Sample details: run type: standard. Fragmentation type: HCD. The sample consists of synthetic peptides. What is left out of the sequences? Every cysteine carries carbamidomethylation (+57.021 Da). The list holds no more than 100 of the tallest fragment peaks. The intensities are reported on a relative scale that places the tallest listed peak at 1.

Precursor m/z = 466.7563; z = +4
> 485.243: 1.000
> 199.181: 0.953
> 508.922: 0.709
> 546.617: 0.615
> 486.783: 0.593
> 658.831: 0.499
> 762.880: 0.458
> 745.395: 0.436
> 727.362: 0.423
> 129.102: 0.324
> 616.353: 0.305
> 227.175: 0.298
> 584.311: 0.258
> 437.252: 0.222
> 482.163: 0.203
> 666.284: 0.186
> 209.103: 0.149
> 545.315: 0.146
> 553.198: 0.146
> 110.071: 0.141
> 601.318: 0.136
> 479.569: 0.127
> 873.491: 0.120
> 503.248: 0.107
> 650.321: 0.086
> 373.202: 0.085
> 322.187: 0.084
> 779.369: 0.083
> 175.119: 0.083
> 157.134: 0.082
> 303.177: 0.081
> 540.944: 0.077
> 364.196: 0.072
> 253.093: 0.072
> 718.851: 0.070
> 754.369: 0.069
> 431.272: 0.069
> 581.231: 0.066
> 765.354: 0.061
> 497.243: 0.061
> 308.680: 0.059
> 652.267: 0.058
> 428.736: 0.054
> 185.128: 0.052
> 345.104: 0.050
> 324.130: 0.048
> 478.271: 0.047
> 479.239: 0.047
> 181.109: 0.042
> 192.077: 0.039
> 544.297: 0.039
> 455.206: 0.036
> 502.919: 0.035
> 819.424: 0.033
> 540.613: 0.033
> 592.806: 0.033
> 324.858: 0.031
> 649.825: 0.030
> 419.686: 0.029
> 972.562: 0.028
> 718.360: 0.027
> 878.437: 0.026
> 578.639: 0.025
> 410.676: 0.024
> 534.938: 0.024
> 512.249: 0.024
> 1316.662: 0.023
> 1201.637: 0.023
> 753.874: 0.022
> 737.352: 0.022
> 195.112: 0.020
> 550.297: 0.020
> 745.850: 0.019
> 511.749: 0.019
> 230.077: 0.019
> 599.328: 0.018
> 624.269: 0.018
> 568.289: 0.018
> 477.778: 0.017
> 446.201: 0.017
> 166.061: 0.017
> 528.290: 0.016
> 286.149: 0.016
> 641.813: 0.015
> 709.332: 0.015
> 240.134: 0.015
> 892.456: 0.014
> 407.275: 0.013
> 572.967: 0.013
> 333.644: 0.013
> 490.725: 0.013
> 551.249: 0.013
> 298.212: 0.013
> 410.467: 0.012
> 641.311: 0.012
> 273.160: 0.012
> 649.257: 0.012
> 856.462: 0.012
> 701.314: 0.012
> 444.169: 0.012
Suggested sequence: LLIAHDNDVKEANKQR (0.99)
Modified residues: none
Elemental formula: C79H134N26O26
Monoisotopic mass: 1862.9963 Da
Cleavages seen: 15 of 15
Residues whose order the peaks leave open: none
Explained peaks: 485.243 -> y12+++, 199.181 -> a2, 508.922 -> y13+++, 546.617 -> y14+++, 486.783 -> y8++, 658.831 -> y11++, 762.880 -> y13++, 745.395 -> y6, 727.362 -> y12++, 616.353 -> y5, 227.175 -> b2, 584.311 -> y15+++, 437.252 -> y7++, 482.163 -> internal-HDND, 209.103 -> internal-AH, 545.315 -> y4, 110.071 -> imm H, 601.318 -> y10++, 873.491 -> y7, 650.321 -> y11-NH3++, 373.202 -> y6++, 322.187 -> internal-IAH, 175.119 -> y1, 157.134 -> internal-IA-CO, 303.177 -> y2, 364.196 -> y6-H2O++, 253.093 -> internal-HD, 718.851 -> y12-NH3++, 754.369 -> y13-NH3++, 431.272 -> y3, 308.680 -> y5++, 428.736 -> y7-NH3++, 185.128 -> internal-IA, 345.104 -> internal-DND, 324.130 -> internal-AHD, 478.271 -> y8-NH3++, 181.109 -> internal-AH-CO, 544.297 -> y9++, 819.424 -> y14++, 592.806 -> y10-NH3++, 324.858 -> y8+++, 649.825 -> y11-H2O++, 972.562 -> y8, 718.360 -> y12-H2O++, 1316.662 -> y11, 1201.637 -> y10, 753.874 -> y13-H2O++, 230.077 -> internal-DN, 599.328 -> y5-NH3, 477.778 -> y8-H2O++, 528.290 -> y4-NH3, 286.149 -> y2-NH3, 892.456 -> b8, 298.212 -> internal-LIA, 273.160 -> y4++, 856.462 -> y7-NH3